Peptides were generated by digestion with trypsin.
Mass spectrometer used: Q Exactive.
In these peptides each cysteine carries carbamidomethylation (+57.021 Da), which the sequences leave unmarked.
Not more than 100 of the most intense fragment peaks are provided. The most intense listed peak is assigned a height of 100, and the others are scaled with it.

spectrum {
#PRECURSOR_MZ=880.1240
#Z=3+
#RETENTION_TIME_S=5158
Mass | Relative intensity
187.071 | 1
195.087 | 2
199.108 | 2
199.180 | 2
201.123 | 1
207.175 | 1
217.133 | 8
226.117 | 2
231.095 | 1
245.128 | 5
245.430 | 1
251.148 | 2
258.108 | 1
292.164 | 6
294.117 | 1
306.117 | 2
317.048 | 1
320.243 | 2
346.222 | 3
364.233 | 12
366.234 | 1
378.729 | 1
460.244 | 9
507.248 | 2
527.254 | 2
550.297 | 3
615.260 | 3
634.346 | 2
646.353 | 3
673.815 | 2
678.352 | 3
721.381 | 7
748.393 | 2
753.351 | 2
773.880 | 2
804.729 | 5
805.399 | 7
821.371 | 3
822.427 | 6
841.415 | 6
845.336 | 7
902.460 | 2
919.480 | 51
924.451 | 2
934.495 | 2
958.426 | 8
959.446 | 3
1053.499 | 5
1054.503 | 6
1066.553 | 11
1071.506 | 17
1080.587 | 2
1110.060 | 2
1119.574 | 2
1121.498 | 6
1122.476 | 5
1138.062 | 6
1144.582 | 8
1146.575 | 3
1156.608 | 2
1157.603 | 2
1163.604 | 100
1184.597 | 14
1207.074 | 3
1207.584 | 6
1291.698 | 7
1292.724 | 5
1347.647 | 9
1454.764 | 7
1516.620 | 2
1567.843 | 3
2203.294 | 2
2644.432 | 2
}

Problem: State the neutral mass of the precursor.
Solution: M = (m/z − 1.00728) × 3 = 2637.350 Da.

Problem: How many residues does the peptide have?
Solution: The peptide is 23 residues long.

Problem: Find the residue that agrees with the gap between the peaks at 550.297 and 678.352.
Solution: The residue mass of glutamine (Q) is 128.059, which matches the gap of 128.055.

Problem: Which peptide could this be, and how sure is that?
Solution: ILHGEQYTELYKPFPTSGTLTSR
Reliability: 99%
Alternative assignments: none

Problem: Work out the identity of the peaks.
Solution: 187.071 internal GE, 195.087 internal HG, 199.108 internal PT, 199.180 a2, 217.133 internal PF-CO, 231.095 internal TE, 245.128 internal PF, 251.148 internal LH, 258.108 internal EQ, 292.164 internal YK, 346.222 b3-H2O, 364.233 b3, 460.244 y9²⁺, 527.254 b9-H2O²⁺, 550.297 b5, 634.346 y6, 646.353 y12²⁺, 678.352 b6, 721.381 y7, 804.729 y21³⁺, 805.399 y8-NH3, 822.427 y8, 841.415 b7, 902.460 y9-NH3, 919.480 y9, 924.451 b8-H2O, 1053.499 b9-H2O, 1054.503 b9-H2O M+1, 1066.553 y10, 1071.506 b9, 1138.062 y20²⁺, 1146.575 y11-NH3, 1163.604 y11, 1184.597 b10, 1291.698 y12, 1347.647 b11, 1454.764 y13, 1567.843 y14